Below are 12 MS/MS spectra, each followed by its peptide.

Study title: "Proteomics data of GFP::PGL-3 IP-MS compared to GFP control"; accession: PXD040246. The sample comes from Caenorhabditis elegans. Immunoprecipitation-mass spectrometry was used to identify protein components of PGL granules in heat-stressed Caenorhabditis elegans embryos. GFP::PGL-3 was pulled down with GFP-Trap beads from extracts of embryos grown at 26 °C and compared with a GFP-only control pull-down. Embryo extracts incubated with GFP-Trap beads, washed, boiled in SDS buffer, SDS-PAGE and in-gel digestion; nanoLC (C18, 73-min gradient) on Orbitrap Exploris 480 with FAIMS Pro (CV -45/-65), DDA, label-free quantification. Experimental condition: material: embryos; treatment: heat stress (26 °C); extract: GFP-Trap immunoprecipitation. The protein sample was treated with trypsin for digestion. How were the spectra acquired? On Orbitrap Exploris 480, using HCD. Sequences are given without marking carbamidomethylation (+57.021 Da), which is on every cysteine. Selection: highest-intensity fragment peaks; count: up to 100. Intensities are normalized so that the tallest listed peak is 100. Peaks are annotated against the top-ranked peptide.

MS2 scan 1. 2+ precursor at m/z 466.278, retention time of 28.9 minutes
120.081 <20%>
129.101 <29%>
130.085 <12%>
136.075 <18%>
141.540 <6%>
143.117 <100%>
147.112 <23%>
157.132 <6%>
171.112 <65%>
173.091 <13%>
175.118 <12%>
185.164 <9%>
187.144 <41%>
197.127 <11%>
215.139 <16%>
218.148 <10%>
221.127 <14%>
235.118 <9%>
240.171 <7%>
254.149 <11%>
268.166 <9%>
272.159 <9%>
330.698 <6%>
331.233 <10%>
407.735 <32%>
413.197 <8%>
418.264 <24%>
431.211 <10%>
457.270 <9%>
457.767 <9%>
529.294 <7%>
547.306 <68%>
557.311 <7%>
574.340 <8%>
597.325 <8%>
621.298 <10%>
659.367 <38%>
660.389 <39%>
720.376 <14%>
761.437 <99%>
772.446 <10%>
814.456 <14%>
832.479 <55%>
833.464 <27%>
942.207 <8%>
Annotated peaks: 129.10 [y1-H2O+] | 130.09 [y1-NH3+] | 143.12 [a2+] | 147.11 [y1+] | 171.11 [b2+] | 173.09 [internal AT] | 187.14 [internal TI-CO] | 197.13 [internal TI-H2O] | 215.14 [internal TI] | 218.15 [y2+] | 254.15 [b3-H2O+] | 272.16 [b3+] | 330.70 [y6++] | 331.23 [y3+] | 407.74 [y8-H2O++] | 418.26 [y4+] | 431.21 [internal TIES] | 457.27 [precursor-H2O++] | 457.77 [precursor-H2O++ iso1] | 529.29 [y5-H2O+] | 547.31 [y5+] | 660.39 [y6+] | 761.44 [y7+] | 814.46 [y8-H2O+] | 832.48 [y8+]
Assignment: VATIESLAK
P(correct): 0.99
Bonds covered: 8 of 8
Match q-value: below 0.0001

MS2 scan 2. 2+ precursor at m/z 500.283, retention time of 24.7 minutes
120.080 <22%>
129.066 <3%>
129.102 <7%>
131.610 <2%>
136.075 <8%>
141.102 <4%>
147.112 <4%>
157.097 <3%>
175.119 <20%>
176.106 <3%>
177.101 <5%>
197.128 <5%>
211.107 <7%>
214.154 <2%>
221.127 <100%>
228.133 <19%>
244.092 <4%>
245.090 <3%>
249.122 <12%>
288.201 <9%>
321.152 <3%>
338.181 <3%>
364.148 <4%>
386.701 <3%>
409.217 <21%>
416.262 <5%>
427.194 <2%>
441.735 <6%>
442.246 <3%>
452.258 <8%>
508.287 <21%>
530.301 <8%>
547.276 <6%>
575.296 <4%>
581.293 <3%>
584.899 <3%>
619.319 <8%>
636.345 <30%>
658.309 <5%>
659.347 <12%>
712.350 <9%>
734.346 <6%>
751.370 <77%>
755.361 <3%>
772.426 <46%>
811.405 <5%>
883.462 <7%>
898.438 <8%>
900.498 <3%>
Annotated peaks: 175.12 [y1+] | 211.11 [b2-NH3+] | 228.13 [b2+] | 288.20 [y2+] | 416.26 [y4+] | 441.74 [y8-H2O++] | 452.26 [b4-H2O+] | 530.30 [y5+] | 659.35 [y6+] | 712.35 [b7+] | 772.43 [y7+] | 883.46 [y8-NH3+] | 900.50 [y8+]
Assignment: VQLENAGLR
P(correct): 0.99
Bonds covered: 7 of 8
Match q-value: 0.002

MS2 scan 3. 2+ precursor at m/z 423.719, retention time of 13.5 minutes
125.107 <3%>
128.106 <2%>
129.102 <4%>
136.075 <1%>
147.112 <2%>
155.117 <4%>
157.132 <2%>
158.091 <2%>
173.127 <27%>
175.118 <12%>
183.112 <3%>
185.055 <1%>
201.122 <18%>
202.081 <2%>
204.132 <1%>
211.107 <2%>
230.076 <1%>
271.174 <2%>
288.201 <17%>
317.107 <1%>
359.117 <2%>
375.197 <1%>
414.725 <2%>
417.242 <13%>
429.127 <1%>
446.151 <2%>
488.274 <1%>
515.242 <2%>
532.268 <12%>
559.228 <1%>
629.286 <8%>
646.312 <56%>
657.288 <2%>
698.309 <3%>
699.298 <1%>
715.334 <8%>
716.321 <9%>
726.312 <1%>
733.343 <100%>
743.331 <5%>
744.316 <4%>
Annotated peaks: 158.09 [y1-NH3+] | 173.13 [a2+] | 175.12 [y1+] | 183.11 [b2-H2O+] | 201.12 [b2+] | 202.08 [internal SN] | 230.08 [internal ND] | 271.17 [y2-NH3+] | 288.20 [y2+] | 317.11 [internal SND] | 359.12 [internal NDE] | 417.24 [y3+] | 446.15 [internal SNDE] | 515.24 [y4-NH3+] | 532.27 [y4+] | 559.23 [b5+] | 629.29 [y5-NH3+] | 646.31 [y5+] | 715.33 [y6-H2O+] | 716.32 [y6-NH3+] | 733.34 [y6+]
Assignment: LSNDEIR
P(correct): 0.98
Bonds covered: 6 of 6
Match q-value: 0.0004

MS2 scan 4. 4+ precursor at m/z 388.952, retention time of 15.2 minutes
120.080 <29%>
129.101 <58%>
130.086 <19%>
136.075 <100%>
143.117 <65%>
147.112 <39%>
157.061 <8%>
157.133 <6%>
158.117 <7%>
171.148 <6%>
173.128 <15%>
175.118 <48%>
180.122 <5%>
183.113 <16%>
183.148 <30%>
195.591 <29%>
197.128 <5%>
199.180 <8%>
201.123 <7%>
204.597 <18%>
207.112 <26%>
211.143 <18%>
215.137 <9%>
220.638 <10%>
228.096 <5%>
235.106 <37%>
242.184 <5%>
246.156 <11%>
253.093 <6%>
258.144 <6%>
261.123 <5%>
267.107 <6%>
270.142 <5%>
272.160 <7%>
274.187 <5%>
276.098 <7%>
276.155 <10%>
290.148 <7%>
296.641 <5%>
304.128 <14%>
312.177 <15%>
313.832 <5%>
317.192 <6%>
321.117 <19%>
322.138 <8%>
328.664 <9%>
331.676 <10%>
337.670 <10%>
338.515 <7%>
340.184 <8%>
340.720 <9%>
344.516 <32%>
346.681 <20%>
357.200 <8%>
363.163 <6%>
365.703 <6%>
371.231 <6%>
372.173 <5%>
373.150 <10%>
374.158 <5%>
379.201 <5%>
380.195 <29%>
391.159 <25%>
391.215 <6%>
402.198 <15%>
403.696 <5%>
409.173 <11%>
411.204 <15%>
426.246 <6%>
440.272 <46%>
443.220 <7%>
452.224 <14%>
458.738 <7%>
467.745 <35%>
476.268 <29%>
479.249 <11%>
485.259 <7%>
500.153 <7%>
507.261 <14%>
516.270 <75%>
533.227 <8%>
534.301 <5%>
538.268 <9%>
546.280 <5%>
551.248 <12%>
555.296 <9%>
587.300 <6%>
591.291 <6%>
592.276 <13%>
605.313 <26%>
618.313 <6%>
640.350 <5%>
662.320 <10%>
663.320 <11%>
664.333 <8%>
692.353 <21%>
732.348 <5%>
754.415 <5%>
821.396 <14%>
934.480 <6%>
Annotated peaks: 129.10 [y1-H2O+] | 130.09 [y1-NH3+] | 136.08 [immonium Y] | 147.11 [y1+] | 173.13 [internal SL-CO] | 183.11 [internal SL-H2O] | 183.15 [internal LP-CO] | 201.12 [internal SL] | 207.11 [a2+] | 211.14 [internal LP] | 220.64 [y3++] | 235.11 [b2+] | 253.09 [internal HD] | 267.11 [internal EH] | 304.13 [b3-H2O+] | 322.14 [b3+] | 340.18 [internal PLE] | 344.52 [y8+++] | 346.68 [y5++] | 391.16 [b4-H2O+] | 402.20 [y6-H2O++] | 409.17 [b4+] | 411.20 [y6++] | 440.27 [y3+] | 458.74 [y7-H2O++] | 467.75 [y7++] | 507.26 [y8-H2O++] | 516.27 [y8++] | 538.27 [y4-NH3+] | 555.30 [y4+] | 692.35 [y5+] | 821.40 [y6+] | 934.48 [y7+]
Assignment: YASSLPLEHDHRK
P(correct): 0.99
Bonds covered: 10 of 12
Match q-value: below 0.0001

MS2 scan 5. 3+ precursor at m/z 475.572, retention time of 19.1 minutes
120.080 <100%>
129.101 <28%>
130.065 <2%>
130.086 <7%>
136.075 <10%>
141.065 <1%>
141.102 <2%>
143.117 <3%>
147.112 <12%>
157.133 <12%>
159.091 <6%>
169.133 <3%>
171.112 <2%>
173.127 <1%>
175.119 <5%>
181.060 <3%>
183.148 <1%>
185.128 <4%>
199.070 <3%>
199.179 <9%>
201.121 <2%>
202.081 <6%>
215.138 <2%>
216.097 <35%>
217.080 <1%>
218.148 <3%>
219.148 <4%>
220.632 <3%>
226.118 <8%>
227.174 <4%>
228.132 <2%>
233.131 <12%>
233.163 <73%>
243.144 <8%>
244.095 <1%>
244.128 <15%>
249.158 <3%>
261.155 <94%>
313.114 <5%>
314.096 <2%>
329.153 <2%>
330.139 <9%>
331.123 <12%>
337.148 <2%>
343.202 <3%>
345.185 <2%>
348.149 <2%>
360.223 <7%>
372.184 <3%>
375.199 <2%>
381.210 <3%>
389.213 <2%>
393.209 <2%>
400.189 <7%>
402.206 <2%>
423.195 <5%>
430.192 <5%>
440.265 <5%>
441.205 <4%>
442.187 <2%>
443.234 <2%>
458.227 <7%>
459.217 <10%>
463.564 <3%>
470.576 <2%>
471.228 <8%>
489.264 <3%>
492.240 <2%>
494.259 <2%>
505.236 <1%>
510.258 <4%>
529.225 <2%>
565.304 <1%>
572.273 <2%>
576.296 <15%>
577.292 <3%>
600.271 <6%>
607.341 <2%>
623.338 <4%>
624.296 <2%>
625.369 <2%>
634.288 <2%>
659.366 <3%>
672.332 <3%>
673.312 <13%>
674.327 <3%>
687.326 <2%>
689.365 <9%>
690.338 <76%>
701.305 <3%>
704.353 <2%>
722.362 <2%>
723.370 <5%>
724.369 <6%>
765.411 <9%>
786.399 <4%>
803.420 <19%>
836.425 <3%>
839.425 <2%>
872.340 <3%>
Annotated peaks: 129.10 [y1-H2O+] | 130.09 [y1-NH3+] | 136.08 [immonium Y] | 147.11 [y1+] | 201.12 [y2-NH3+] | 218.15 [y2+] | 329.15 [b3+] | 381.21 [y3+] | 400.19 [b4+] | 443.23 [a5+] | 458.23 [b9++] | 471.23 [b5+] | 492.24 [y4-H2O+] | 510.26 [y4+] | 572.27 [a6+] | 600.27 [b6+] | 623.34 [y5+]
Assignment: RGDAAETTIEYAK
P(correct): 0.90
Bonds covered: 9 of 12
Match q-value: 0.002

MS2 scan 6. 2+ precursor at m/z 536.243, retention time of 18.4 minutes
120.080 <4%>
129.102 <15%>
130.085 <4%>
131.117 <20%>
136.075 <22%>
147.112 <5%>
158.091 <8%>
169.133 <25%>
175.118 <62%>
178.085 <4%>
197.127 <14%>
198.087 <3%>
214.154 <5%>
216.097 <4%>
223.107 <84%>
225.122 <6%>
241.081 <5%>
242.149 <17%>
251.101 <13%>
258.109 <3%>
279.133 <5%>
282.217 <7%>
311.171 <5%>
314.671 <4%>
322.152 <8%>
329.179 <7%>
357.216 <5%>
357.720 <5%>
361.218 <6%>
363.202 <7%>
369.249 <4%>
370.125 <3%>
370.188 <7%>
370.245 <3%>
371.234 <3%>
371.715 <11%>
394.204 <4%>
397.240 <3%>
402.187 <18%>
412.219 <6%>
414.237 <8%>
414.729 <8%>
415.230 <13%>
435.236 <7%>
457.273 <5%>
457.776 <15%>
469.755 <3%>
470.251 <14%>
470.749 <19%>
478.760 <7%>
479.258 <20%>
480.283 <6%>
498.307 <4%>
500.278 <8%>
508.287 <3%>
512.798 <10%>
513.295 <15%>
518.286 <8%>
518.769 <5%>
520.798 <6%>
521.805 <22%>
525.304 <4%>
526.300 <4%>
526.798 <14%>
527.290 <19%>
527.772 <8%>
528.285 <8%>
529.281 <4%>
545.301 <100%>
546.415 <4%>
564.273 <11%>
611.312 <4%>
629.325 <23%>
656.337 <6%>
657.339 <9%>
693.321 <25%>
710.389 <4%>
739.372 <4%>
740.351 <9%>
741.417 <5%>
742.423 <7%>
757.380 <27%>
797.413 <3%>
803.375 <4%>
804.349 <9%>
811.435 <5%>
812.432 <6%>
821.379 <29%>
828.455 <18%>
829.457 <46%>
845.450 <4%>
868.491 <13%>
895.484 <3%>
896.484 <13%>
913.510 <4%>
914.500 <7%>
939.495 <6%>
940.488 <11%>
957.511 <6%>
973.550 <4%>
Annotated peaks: 136.08 [immonium Y] | 158.09 [y1-NH3+] | 175.12 [y1+] | 223.11 [a2+] | 251.10 [b2+] | 322.15 [y2+] | 402.19 [y6-H2O++] | 435.24 [y3+] | 500.28 [y4-CH4SO+] | 564.27 [y4+] | 629.33 [y5-CH4SO+] | 693.32 [y5+] | 757.38 [y6-CH4SO+] | 803.38 [y6-H2O+] | 804.35 [y6-NH3+] | 821.38 [y6+]
Assignment: SYQEELM[Oxidation]R
P(correct): 0.99
Bonds covered: 6 of 7
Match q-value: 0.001

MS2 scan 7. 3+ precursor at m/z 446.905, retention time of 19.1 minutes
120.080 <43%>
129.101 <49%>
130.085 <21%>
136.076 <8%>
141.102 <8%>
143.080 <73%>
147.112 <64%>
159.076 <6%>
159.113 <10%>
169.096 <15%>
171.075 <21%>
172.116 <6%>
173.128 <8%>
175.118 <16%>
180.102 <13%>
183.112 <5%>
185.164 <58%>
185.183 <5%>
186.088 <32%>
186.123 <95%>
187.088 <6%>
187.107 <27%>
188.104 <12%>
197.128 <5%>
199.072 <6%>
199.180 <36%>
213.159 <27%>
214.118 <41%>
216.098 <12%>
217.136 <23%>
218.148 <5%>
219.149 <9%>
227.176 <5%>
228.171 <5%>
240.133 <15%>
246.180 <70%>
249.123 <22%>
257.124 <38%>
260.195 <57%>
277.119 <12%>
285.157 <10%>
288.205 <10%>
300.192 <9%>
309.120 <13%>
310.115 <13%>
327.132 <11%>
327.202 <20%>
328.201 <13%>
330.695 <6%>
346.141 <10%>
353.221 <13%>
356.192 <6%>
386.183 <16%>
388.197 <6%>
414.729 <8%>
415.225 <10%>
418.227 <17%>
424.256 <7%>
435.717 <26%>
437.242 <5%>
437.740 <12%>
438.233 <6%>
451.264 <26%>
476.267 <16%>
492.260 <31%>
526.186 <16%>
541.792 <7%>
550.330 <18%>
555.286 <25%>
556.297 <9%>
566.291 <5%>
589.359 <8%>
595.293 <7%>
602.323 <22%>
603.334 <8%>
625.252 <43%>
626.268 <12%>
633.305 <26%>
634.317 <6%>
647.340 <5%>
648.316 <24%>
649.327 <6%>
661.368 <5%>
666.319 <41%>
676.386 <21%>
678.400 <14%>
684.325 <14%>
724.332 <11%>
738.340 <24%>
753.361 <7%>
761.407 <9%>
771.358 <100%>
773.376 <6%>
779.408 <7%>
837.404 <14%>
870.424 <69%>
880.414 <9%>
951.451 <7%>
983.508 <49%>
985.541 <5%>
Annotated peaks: 129.10 [y1-H2O+] | 130.09 [y1-NH3+] | 143.08 [b2+] | 147.11 [y1+] | 228.17 [y2-H2O+] | 246.18 [y2+] | 257.12 [b3+] | 300.19 [internal LVS] | 310.12 [internal HGD] | 327.20 [internal NVL] | 356.19 [b4+] | 386.18 [y7++] | 418.23 [y4+] | 435.72 [y8++] | 451.26 [b5-H2O+] | 492.26 [y9++] | 541.79 [y10++] | 550.33 [b6-H2O+] | 555.29 [y5+] | 666.32 [y6-H2O+] | 684.33 [y6+] | 771.36 [y7+] | 870.42 [y8+] | 983.51 [y9+]
Assignment: AANVLVSEHGDVK
P(correct): 0.99
Bonds covered: 10 of 12
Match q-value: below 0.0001

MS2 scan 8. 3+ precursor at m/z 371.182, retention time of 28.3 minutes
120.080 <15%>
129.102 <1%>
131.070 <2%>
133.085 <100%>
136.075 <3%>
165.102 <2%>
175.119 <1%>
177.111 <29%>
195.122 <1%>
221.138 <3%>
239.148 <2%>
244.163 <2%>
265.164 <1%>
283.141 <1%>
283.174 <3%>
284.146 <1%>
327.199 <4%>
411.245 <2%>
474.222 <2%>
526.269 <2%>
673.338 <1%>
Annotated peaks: 120.08 [immonium F] | 136.08 [immonium Y] | 175.12 [y1+] | 411.25 [y3+] | 474.22 [y7-NH3++] | 526.27 [y4+] | 673.34 [y5+]
Assignment: FQYFDHVR
P(correct): 0.90
Bonds covered: 4 of 7
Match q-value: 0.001

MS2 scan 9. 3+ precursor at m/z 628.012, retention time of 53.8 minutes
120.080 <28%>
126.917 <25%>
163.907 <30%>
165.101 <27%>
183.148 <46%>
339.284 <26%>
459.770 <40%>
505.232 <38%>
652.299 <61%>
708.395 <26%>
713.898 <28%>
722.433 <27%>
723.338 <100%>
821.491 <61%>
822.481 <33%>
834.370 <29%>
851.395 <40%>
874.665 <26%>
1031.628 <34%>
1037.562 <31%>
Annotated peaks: 120.08 [immonium F] | 459.77 [b9++] | 505.23 [y4+] | 652.30 [y5+] | 708.40 [b7+] | 723.34 [y6+] | 821.49 [b8+] | 834.37 [y7-NH3+] | 851.40 [y7+] | 1031.63 [b10+]
Assignment: GTSLLHVIPIQAFDSQR
P(correct): 0.90
Bonds covered: 7 of 16
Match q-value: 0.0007

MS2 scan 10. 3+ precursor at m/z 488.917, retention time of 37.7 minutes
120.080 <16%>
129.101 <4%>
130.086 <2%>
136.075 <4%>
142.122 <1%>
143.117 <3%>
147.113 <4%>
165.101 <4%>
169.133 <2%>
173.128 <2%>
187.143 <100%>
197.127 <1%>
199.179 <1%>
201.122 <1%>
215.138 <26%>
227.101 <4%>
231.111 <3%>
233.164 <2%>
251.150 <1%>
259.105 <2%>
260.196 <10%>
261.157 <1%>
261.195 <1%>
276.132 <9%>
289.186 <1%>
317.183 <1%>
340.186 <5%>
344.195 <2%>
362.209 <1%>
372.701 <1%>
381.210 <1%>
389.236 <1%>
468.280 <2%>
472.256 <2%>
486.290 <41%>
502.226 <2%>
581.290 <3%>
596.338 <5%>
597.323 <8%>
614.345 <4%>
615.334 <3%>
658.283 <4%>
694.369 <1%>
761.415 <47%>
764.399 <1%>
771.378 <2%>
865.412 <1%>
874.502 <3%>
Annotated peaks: 129.10 [y1-H2O+] | 130.09 [y1-NH3+] | 136.08 [immonium Y] | 147.11 [y1+] | 201.12 [y2-NH3+] | 251.15 [b2+] | 289.19 [y3+] | 581.29 [y5+] | 658.28 [b5+] | 694.37 [y6+]
Assignment: IHDYELLYEAAK
P(correct): 0.90
Bonds covered: 6 of 11
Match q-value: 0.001

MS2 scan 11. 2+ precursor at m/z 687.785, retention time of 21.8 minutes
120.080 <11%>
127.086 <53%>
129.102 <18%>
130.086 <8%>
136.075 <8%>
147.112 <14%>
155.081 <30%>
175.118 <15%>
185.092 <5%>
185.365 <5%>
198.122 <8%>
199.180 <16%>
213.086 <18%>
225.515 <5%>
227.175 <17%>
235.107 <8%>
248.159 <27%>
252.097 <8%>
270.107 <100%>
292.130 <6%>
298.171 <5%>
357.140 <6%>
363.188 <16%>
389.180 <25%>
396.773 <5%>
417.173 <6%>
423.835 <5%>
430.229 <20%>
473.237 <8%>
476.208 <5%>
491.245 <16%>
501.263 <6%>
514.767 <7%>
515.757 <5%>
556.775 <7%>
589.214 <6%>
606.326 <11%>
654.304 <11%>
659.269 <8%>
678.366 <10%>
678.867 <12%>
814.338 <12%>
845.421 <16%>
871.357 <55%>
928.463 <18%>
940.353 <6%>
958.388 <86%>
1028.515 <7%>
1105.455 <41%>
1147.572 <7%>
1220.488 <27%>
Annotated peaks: 120.08 [immonium F] | 127.09 [a2+] | 129.10 [y1-H2O+] | 130.09 [y1-NH3+] | 136.08 [immonium Y] | 147.11 [y1+] | 155.08 [b2+] | 185.09 [internal PD-CO] | 213.09 [internal PD] | 235.11 [internal FS] | 248.16 [y2+] | 252.10 [b3-H2O+] | 270.11 [b3+] | 292.13 [internal YQ] | 363.19 [y3+] | 389.18 [a4+] | 417.17 [b4+] | 473.24 [y4-H2O+] | 491.25 [y4+] | 654.30 [y5+] | 659.27 [y11++] | 814.34 [y6+] | 871.36 [y7+] | 958.39 [y8+] | 1105.46 [y9+] | 1220.49 [y10+]
Assignment: GPDFSGCYQDTK
P(correct): 0.99
Bonds covered: 11 of 11
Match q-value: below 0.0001

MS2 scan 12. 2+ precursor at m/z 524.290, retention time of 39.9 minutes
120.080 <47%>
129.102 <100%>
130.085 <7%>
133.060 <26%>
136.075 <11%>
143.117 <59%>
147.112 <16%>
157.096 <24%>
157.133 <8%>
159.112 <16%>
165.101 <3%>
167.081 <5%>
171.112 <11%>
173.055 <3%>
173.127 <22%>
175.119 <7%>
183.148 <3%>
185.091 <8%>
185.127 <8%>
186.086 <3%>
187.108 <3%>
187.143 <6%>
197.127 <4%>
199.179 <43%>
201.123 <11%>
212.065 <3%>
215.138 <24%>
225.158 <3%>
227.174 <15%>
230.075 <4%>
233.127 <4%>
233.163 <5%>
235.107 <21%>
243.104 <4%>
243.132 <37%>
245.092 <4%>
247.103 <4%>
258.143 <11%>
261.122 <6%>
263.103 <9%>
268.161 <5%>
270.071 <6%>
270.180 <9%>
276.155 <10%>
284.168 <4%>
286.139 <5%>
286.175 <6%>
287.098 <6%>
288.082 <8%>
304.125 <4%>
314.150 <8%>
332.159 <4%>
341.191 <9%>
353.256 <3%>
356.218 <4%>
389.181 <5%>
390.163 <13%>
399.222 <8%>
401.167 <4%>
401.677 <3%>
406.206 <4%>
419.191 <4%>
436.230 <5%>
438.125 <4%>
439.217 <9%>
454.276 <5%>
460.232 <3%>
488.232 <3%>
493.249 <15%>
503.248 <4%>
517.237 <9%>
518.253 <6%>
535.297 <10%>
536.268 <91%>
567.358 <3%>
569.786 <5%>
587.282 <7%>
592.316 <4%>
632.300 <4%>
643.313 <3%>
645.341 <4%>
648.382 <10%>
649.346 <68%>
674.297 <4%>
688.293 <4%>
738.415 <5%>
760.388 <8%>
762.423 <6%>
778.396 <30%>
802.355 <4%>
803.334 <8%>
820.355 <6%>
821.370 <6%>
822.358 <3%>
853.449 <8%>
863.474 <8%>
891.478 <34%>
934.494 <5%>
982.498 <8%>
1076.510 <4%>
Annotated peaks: 129.10 [a2+] | 130.09 [y1-NH3+] | 136.08 [immonium Y] | 147.11 [y1+] | 157.10 [b2+] | 258.14 [y2-H2O+] | 270.18 [b3+] | 276.16 [y2+] | 356.22 [internal LEI] | 390.16 [internal PYE] | 399.22 [b4+] | 439.22 [y3+] | 503.25 [internal EIPY] | 536.27 [y4+] | 649.35 [y5+] | 760.39 [y6-H2O+] | 778.40 [y6+] | 891.48 [y7+]
Assignment: GVLEIPYEK
P(correct): 0.99
Bonds covered: 7 of 8
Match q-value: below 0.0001